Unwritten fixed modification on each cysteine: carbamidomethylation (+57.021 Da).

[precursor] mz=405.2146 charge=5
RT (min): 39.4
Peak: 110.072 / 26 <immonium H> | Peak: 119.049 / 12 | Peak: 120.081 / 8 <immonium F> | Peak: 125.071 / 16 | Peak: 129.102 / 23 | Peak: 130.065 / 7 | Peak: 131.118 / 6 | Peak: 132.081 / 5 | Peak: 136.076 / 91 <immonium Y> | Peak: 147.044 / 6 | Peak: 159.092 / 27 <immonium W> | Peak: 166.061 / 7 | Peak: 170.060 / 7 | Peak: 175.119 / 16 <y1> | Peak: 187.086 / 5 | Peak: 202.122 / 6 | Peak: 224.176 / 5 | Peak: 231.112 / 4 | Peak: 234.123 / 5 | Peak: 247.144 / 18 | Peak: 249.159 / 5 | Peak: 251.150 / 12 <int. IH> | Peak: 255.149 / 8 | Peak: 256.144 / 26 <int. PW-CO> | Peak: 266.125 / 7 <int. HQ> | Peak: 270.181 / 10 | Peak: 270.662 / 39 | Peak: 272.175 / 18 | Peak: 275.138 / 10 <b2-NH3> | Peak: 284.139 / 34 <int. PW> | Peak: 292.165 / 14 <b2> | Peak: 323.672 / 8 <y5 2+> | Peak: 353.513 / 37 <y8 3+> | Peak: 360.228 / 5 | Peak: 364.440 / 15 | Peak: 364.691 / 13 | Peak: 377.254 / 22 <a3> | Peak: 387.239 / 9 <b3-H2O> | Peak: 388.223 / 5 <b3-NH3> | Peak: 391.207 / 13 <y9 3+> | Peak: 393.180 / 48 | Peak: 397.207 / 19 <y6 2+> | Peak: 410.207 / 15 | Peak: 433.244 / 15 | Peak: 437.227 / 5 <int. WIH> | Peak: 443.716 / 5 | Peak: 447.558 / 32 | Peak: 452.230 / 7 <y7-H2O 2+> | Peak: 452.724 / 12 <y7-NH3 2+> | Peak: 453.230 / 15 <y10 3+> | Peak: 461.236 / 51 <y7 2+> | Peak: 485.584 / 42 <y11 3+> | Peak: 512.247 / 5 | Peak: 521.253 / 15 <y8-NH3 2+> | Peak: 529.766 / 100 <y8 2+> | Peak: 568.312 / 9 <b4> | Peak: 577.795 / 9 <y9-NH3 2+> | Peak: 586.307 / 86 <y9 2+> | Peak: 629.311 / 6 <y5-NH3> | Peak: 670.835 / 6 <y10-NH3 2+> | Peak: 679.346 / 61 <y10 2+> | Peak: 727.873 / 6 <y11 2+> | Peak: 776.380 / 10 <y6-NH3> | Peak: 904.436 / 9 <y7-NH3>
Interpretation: YKLYPWIHQFSNNRR
Certainty: almost certain
Calculated monoisotopic mass: 2021.0384 Da
Bonds covered: 9 of 14
Source protein: Carnosine N-methyltransferase (CARNMT1, Q8N4J0)
Residues: 251-265
Neutral mass: 2021.037 Da

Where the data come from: The specimen is from Homo sapiens. The peptides result from digestion with trypsin. Fragmentation mode: HCD.